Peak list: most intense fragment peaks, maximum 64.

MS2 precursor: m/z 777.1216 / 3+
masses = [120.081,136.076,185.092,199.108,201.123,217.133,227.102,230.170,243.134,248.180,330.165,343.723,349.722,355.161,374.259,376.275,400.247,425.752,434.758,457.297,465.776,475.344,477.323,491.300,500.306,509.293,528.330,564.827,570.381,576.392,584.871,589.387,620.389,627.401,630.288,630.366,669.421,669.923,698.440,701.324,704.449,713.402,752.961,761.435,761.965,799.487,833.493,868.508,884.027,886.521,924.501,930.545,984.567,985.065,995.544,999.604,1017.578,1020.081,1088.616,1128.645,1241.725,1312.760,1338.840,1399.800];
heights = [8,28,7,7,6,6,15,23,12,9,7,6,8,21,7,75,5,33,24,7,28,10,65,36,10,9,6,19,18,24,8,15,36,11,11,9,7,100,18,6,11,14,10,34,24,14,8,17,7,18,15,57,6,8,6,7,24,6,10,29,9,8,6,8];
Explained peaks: 185.09 [int SP] | 199.11 [int PE-CO] | 201.12 [int SL] | 227.10 [int PE] | 230.17 [whole tag] | 243.13 [int LE] | 330.17 [int SLE] | 343.72 [y(4)-H2O++] | 355.16 [int PEQ] | 376.28 [y(1)] | 457.30 [b(2)] | 465.78 [y(6)++] | 477.32 [y(2)] | 509.29 [y(7)++] | 570.38 [b(3)] | 576.39 [y(3)] | 627.40 [b(4)] | 698.44 [b(5)] | 704.45 [y(4)] | 799.49 [b(6)] | 833.49 [y(5)] | 868.51 [b(7)-H2O] | 886.52 [b(7)] | 930.55 [y(6)] | 984.57 [y(17)-H2O++] | 985.07 [y(17)-NH3++] | 999.60 [b(8)] | 1017.58 [y(7)] | 1088.62 [y(8)] | 1128.65 [b(9)] | 1241.73 [b(10)] | 1312.76 [b(11)] | 1399.80 [b(12)]
Ranked matches: {"[TMT6plex]-NLIGATSLELASPEQVTK[TMT6plex]": "99%"}
Calculated mass: 2328.3306 Da | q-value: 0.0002 | Protein match: Proline--tRNA ligase (proS, A0A6P1ZGF5) | Position in protein: 308-325 | Organism: Oceanidesulfovibrio marinus | Neutral mass: 2328.343 Da | Order not fixed by the main ion series: N1-L2

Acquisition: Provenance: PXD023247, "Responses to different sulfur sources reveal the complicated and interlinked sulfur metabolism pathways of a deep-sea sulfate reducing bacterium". Source species: Oceanidesulfovibrio marinus. Recorded for this sample: run type: fraction series; strain: CS1; material: cells. Proteins were proteolysed with trypsin. Data were collected with HCD fragmentation on Q Exactive Plus.